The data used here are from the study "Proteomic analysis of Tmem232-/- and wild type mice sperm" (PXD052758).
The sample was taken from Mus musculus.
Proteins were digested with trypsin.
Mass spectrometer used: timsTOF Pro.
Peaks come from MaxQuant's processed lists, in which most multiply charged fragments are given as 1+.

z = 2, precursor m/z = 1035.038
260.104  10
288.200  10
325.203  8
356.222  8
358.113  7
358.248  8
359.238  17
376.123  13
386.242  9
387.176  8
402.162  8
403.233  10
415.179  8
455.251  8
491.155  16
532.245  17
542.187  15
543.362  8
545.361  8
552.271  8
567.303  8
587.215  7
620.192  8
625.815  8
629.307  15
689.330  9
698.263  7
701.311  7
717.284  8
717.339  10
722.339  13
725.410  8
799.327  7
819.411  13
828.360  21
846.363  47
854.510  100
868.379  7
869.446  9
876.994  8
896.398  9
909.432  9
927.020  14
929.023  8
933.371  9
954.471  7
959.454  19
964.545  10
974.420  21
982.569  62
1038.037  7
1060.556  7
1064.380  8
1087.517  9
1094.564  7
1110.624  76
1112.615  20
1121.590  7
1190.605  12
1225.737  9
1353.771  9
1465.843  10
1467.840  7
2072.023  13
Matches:
- GC[Carbamidomethyl]TGDLLEIQQPVDLAALR (0.99)
Mods: carbamidomethylation on C2
Monoisotopic mass: 2068.0623 Da
Explained intensity: 48%
Bond coverage: 10 of 18
Protein's organism: Mus musculus
Order not shown by the fragments: G1-G4, L7-E8, P12-D14, L15-A16, L18-R19
Interpreted peaks:
m/z 854.51: y8
m/z 1110.62: y10
m/z 982.57: y9
m/z 846.36: b8
m/z 828.36: b8-H2O
m/z 959.45: b9
m/z 359.24: y3
m/z 491.16: b5
m/z 376.12: b4
m/z 288.20: y2
m/z 1465.84: y13
m/z 964.55: y9-H2O
m/z 1087.52: b10
m/z 543.36: y5
m/z 358.11: b4-H2O